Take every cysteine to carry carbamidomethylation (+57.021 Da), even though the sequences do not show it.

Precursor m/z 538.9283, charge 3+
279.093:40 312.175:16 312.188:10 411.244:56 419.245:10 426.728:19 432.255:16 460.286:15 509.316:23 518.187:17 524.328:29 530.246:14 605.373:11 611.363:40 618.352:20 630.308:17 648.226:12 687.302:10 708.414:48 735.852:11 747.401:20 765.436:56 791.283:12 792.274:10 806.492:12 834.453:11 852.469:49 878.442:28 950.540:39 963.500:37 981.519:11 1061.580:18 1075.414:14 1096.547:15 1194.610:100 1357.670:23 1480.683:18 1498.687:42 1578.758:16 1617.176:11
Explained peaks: [(950.540, "y9"), (1194.610, "y11 +DE"), (1357.670, "y12 +Y"), (1061.580, "y10-H2O"), (518.187, "b4-H2O"), (648.226, "b5-NH3")]
Call: QEYDEGGPSIVHRK (0.60)
Precursor neutral mass: 1613.763 Da

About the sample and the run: Sample origin: Mus musculus. Recorded for this sample: material: sperm from caudal epididymis; time: 8 weeks old; multiplexed genotypes: Tmem232 knockout and wild type. Proteolytic enzyme: trypsin. For these measurements the instrument was timsTOF Pro. Peaks come from MaxQuant's processed lists, in which most multiply charged fragments are given as 1+.